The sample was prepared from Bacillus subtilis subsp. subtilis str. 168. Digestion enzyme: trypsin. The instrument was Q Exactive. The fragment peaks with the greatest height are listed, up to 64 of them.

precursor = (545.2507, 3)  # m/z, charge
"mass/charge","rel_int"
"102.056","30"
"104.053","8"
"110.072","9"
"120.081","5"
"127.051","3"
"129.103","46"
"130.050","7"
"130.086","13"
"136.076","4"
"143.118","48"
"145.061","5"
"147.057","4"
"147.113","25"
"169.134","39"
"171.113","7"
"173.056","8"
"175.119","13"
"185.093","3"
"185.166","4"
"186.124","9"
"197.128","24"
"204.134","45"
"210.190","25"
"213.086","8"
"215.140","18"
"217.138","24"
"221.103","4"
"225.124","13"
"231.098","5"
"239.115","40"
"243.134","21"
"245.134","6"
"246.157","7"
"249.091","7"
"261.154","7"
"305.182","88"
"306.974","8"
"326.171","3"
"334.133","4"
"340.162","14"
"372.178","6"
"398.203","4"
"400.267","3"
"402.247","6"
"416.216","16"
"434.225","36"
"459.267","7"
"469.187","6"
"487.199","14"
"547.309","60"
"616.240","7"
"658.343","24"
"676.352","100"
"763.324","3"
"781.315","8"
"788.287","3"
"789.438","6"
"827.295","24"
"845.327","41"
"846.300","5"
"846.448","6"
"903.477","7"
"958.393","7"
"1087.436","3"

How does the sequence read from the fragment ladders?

The precursor ion at m/z 545.2507 carries charge 3+, so its neutral mass is 1632.730 Da.

The y ladder begins at 19.018 (water plus a proton) and is read from the C-terminus:
y1 147.113: +128.095 = K
y2 204.134: +57.021 = G
y3 305.182: +101.048 = T
y4 434.225: +129.043 = E
y5 547.309: +113.084 = L/I
y6 676.352: +129.043 = E
y7 789.438: +113.086 = L/I
y? 903.477: +114.039 = a gap consistent with N, or G + G
Difference between MH+ and the last y ion: 730.26 = a stretch that the mass alone does not identify

b ions in order from the N-terminus, measured from a proton (1.007):
b2 239.115: +238.108 = a gap that may be H + T (this step gives no order)
b3 340.162: +101.047 = T
b4 487.199: +147.037 = M(+15.99)
b5 616.240: +129.041 = E
b7 788.287: +172.047 = a gap that may be D + G (this step gives no order)
b9 958.393: +170.106 = a gap that may be A + V, or G + L/I (this step gives no order)
b10 1087.436: +129.043 = E

From b 616.240, y 903.477 and the neutral mass: 115.03 = a gap consistent with D
From b 788.287, y 903.477 and the neutral mass: 57.02 = G
From b 788.287, y 789.438 and the neutral mass: 57.02 = G

Result: (238.108 Da)TM(ox)E(115.03 Da)GGLELETGK, incomplete where a mass is shown. I and L are not distinguished.

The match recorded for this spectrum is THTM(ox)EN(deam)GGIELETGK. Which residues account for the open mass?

238.108 Da is TH, whose residues add up to 238.107.
115.03 Da is N(deam), whose residues add up to 115.027.
Whole peptide: calculated 1632.730 Da, measured 1632.730.

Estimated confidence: 99%
What each peak is:
147.11 y1
204.13 y2
305.18 y3
434.23 y4
547.31 y5
676.35 y6
789.44 y7
903.48 y9
239.12 b2
340.16 b3
487.20 b4
616.24 b5
788.29 b7
958.39 b9
1087.44 b10
129.10 y1-18
130.09 y1-17
186.12 y2-18
416.22 y4-18
658.34 y6-18
221.10 b2-18
469.19 b4-18
781.32 b8-64
827.30 b8-18
143.12 internal GI-28
145.06 internal N(deam)G-28
171.11 internal GI
173.06 internal N(deam)G
213.09 internal ET-18
215.14 internal IE-28
225.12 internal IE-18
231.10 internal ET
243.13 internal IE
249.09 internal TM(ox)
372.18 internal ELE
102.06 immonium E
104.05 immonium M
110.07 immonium H